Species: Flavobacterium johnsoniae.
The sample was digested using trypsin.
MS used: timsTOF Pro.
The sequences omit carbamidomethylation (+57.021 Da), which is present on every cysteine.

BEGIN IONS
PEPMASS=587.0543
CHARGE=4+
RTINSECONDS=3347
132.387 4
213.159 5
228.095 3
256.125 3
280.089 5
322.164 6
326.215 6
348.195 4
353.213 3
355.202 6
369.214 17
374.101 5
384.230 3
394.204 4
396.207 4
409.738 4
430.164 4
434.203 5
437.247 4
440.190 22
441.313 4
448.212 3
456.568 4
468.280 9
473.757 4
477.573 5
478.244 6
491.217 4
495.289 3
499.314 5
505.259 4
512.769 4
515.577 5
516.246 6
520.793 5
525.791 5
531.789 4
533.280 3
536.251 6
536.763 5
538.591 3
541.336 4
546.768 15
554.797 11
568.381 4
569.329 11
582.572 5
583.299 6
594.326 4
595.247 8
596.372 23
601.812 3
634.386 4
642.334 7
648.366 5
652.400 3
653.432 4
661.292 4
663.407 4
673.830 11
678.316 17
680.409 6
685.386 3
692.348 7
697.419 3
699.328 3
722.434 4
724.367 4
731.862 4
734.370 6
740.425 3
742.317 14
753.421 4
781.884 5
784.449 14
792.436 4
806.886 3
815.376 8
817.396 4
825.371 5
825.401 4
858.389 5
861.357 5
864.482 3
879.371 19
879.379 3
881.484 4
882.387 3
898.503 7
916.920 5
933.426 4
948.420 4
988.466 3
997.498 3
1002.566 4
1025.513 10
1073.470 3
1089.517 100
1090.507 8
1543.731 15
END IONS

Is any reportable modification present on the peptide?
Yes, record oxidation on M18.

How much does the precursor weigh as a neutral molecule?
2344.188 Da, the result of (m/z minus 1.00728) times 4.

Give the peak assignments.
y9 at 1089.517; b6 at 596.372; y7^2+ at 440.190; y6-CH4SO at 678.316; int(PGTL) at 369.214; y14-H2O at 1543.731; b8 at 784.449; y6 at 742.317; y12^2+ at 673.830; int(PGTLVT) at 569.329; y9-CH4SO at 1025.513; int(PGTLV) at 468.280; y5 at 595.247; y7-CH4SO at 815.376; b9 at 898.503; y9-H2O^2+ at 536.251; b7-NH3 at 680.409; y7-H2O at 861.357; a6 at 568.381; b9-NH3 at 881.484; y13^2+ at 724.367; b4 at 384.230; y10^2+ at 601.812; y4 at 448.212; b7 at 697.419; y7 at 879.379

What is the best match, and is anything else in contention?
KPGTLVTSNTSGIPIHFM(+15.99)SEGR [99%]